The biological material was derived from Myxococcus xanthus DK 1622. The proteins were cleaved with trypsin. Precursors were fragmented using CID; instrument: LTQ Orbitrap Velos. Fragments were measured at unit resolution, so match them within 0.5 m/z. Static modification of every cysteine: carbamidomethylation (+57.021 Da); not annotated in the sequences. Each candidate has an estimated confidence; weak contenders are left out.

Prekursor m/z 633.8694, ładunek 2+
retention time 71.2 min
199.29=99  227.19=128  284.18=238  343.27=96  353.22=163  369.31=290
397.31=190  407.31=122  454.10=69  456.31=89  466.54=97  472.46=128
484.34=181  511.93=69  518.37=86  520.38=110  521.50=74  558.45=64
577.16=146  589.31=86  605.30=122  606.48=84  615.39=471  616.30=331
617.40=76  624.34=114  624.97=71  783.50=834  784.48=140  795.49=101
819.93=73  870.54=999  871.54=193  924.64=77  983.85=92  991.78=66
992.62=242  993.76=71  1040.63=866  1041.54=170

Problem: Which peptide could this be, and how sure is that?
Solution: LLGLSPVDEPVK (prob. 99%)

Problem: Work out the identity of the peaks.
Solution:
a2: 199.29
b2: 227.19
b3: 284.18
y3: 343.27
a4: 369.31
b4: 397.31
a5: 456.31
y4: 472.46
b5: 484.34
y10-H2O^2: 511.93
prec-H2O^2: 624.97
y7: 783.50
y7+i: 784.48
b8: 795.49
y8: 870.54
y8+i: 871.54
b9: 924.64
y10: 1040.63
y10+i: 1041.54